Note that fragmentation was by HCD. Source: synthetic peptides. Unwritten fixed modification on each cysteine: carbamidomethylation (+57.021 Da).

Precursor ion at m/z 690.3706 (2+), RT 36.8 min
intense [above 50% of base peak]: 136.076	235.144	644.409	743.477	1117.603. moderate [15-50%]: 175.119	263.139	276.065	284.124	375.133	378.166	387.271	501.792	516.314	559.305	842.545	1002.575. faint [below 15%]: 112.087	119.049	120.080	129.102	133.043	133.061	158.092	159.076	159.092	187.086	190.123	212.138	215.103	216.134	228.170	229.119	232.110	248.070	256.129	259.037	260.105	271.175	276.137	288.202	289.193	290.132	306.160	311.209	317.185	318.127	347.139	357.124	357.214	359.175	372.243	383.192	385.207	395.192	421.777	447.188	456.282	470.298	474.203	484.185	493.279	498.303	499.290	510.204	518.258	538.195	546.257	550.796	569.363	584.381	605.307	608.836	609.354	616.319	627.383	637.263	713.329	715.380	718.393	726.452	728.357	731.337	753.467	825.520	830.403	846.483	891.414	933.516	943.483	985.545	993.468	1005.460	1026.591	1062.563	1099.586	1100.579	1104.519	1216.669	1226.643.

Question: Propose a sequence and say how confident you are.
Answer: YVDCVVKEVLR, confident, 99%

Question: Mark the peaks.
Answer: {"y1": 175.119, "y2": 288.202, "y3": 387.271, "y4": 516.314, "y5": 644.409, "y6": 743.477, "y6++": 372.243, "y7": 842.545, "y7++": 421.777, "y8": 1002.575, "y8++": 501.792, "y9": 1117.603, "y9++": 559.305, "y10": 1216.669, "y10++": 608.836, "b2": 263.139, "b3": 378.166, "b4": 538.195, "b5": 637.263, "b8": 993.468, "y1-NH3": 158.092, "y2-NH3": 271.175, "y4-H2O": 498.303, "y4-NH3": 499.290, "y5-NH3": 627.383, "y6-NH3": 726.452, "y7-NH3": 825.520, "y8-NH3": 985.545, "y8-NH3++": 493.279, "y9-H2O": 1099.586, "y9-NH3": 1100.579, "y9-NH3++": 550.796, "a2": 235.144, "a4": 510.204, "internal-VD": 215.103, "internal-VK": 228.170, "internal-EV": 229.119, "internal-CV-CO": 232.110, "internal-DC-CO": 248.070, "internal-CV": 260.105, "internal-DC": 276.065, "internal-VKE": 357.214, "internal-CVV": 359.175, "internal-VDC": 375.133, "internal-VVKE": 456.282, "internal-KEVL": 470.298, "internal-VDCV": 474.203, "imm R-NH3": 112.087, "imm C(cam)": 133.043, "imm Y": 136.076}

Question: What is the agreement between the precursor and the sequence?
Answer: The deviation from the calculated m/z of 690.3712 is -0.9 ppm.

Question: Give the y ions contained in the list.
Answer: y1, y2, y3, y4, y5, y6, y7, y8, y9 and y10.